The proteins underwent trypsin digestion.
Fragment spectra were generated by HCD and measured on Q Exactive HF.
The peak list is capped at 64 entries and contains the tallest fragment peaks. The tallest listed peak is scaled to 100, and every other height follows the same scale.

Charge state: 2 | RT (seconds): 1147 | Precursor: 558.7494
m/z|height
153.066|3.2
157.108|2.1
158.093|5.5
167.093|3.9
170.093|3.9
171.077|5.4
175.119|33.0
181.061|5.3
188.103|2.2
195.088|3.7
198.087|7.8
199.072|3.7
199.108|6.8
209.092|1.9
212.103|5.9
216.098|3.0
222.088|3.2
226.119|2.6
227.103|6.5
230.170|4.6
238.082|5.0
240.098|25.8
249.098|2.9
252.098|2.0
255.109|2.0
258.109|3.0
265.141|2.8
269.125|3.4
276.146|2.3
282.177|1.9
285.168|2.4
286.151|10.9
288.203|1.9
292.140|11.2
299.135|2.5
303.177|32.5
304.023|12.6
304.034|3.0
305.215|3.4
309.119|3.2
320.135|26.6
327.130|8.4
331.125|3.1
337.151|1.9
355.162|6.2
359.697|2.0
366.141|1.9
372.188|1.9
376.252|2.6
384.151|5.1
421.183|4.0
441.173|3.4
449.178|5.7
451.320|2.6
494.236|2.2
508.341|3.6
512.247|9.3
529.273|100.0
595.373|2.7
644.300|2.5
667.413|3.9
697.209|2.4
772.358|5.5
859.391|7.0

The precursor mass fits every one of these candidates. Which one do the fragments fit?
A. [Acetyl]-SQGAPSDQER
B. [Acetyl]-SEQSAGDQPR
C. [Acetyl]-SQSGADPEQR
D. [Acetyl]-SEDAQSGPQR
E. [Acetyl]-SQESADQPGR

The answer is C.

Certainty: 99%
Assigned peaks: 157.108 is y1-H2O | 158.093 is y1-NH3 | 175.119 is y1 | 188.103 is int. QS-CO | 198.087 is int. QS-H2O | 199.108 is int. PE-CO | 209.092 is int. PE-H2O | 216.098 is int. QS | 227.103 is int. PE | 240.098 is b2-H2O | 258.109 is b2 | 285.168 is y2-H2O | 286.151 is y2-NH3 | 303.177 is y2 | 327.130 is b3-H2O | 331.125 is int. SGAD | 337.151 is int. PEQ-H2O | 355.162 is int. PEQ | 384.151 is b4-H2O | 512.247 is y4-NH3 | 529.273 is y4 | 644.300 is y5 | 772.358 is y7 | 859.391 is y8